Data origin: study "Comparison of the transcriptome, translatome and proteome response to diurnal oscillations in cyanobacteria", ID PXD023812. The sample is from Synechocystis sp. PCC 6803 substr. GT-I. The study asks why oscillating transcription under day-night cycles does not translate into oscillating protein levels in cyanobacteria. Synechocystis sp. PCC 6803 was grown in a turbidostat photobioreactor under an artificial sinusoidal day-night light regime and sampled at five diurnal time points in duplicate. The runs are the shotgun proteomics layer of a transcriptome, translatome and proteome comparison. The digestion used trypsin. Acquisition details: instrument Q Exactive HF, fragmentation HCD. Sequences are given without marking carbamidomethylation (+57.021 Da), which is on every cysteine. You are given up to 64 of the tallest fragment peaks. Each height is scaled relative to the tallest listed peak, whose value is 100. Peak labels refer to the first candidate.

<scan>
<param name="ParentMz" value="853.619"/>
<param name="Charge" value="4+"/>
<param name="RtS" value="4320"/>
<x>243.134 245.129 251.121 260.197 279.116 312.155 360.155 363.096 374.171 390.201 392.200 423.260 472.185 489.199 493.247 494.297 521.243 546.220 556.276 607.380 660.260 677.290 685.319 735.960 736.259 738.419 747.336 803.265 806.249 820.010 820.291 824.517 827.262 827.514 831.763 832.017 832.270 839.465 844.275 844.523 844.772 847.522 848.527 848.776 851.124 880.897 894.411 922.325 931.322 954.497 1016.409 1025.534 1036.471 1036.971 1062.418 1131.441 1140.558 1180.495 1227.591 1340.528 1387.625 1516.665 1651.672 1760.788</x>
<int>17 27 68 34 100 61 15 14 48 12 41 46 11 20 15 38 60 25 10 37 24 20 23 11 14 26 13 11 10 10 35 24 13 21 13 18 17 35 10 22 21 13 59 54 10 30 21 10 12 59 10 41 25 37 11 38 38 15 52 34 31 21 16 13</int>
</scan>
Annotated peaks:
  243.13 internal IE
  245.13 internal PF
  251.12 a2+
  260.20 y2+
  279.12 b2+
  312.16 internal PVD
  360.16 internal DPF
  363.10 internal CSD
  374.17 internal PEF
  390.20 internal FIE
  392.20 b3+
  423.26 y3+
  472.19 internal CPVD
  489.20 internal DPFE
  493.25 a4+
  494.30 y4+
  521.24 b4+
  546.22 internal PEFGD
  556.28 internal PVDPF
  607.38 y5+
  660.26 internal PEFGDN
  685.32 internal PVDPFE
  736.26 internal PFECSD
  738.42 y6+
  747.34 b6+
  839.47 y7+
  880.90 y15++
  894.41 b7+
  954.50 y8+
  1025.53 y9+
  1036.47 y18++
  1036.97 y18++ isotope
  1140.56 y10+
  1180.50 b10+
  1227.59 y11+
  1340.53 b11+
  1387.63 y12+
  1516.67 y13+
  1651.67 b14+
  1760.79 y15+
Peptide: MFIEPEFGDNCPVDPFECSDADTMLAYLK, probability 0.99
Molecular formula: C150H219N33O50S4; Matched intensity: 73%; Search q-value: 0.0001; Protein match: Peroxiredoxin sll1621 (sll1621, P73728); Position in protein: 145-173; Residues the ladder does not order: M1-F2, P5-E6, G8-N10, P12-D14, P15-F16, L28-K29